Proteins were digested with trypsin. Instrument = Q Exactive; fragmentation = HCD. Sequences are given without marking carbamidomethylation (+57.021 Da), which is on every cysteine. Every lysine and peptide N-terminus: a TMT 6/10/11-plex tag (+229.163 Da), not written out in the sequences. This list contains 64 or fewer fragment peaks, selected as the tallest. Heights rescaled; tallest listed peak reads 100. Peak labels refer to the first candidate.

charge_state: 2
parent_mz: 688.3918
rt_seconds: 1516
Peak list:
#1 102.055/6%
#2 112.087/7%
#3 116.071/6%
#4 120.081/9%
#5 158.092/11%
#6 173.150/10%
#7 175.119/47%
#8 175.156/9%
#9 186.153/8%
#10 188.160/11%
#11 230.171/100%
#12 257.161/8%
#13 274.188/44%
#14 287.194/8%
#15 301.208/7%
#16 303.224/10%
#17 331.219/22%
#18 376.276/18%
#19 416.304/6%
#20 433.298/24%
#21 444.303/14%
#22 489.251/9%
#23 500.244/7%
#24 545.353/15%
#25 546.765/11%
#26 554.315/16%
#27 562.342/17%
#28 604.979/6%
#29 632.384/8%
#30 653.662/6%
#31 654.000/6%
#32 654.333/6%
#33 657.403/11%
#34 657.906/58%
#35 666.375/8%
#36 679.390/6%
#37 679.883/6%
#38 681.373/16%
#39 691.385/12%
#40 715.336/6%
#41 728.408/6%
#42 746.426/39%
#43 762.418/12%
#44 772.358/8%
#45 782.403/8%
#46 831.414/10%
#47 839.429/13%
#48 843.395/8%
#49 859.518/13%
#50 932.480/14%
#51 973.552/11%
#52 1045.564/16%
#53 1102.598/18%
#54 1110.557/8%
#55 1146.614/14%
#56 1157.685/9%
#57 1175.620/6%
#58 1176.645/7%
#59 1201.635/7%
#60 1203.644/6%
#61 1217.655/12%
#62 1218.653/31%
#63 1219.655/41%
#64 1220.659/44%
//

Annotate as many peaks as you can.
* 102.055 = imm E
* 112.087 = imm R-NH3
* 158.092 = y1-NH3
* 175.119 = y1
* 230.171 = whole tag
* 257.161 = y2-NH3
* 274.188 = y2
* 303.224 = a1
* 331.219 = b1
* 416.304 = a2
* 444.303 = b2
* 500.244 = y4-NH3
* 545.353 = b3
* 632.384 = b4
* 679.390 = p-H2O(2+)
* 679.883 = p-NH3(2+)
* 728.408 = b5-H2O
* 746.426 = b5
* 859.518 = b6
* 932.480 = y8
* 973.552 = b7
* 1045.564 = y9
* 1102.598 = b8

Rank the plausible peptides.
TLTSNLNEVR
Assignment confidence: almost certain, 99%